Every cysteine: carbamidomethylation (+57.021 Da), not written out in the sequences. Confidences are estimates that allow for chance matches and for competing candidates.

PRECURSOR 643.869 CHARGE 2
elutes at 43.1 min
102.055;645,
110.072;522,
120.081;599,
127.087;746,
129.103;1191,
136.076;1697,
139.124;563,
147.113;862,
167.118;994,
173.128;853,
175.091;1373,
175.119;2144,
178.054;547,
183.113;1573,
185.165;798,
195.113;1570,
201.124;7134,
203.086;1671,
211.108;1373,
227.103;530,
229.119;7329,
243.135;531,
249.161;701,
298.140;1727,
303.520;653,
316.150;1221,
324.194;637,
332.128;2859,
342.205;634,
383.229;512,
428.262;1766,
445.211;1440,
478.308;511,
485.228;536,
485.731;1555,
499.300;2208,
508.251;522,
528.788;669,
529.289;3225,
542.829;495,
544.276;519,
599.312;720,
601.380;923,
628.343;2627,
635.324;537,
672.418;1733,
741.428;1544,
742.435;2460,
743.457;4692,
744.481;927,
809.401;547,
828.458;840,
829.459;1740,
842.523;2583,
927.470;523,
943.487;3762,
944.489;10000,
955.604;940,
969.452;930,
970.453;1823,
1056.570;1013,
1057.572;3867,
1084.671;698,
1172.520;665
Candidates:
* AMELVAAANLKR (confidence 0.99)
PTMs: none | Calculated mass: 1285.7176 Da | Share of listed intensity explained: 23% | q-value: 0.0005 | Protein: ATP synthase gamma chain (atpG, A0ABT6TTS4) | Position in protein: 24-35 | Neutral mass: 1285.723 Da | Order taken from the database: A1-M2, A8-K11
Ions assigned:
mz,ion
175.119,y1 +R
601.380,y5
672.418,y6 +A
743.457,y7 +A
842.523,y8 +V
955.604,y9 +L
478.308,y9++
542.829,y10++ +E
203.086,b2 +AM
332.128,b3 +E
445.211,b4 +L
544.276,b5 +V
175.091,a2
324.194,internal ELV-H2O
342.205,internal ELV
102.055,imm(E)

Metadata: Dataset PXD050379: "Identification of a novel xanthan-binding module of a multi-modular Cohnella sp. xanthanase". The sample was prepared from Cohnella sp. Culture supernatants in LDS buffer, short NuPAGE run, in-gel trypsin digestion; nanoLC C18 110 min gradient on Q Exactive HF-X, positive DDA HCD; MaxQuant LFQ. The sample: strain: 56 VKM B-36720; genome: JAZDQE000000000; material: culture supernatant (secretome); extract: in-gel tryptic digest. The sample was digested using trypsin. Note that fragmentation was by HCD.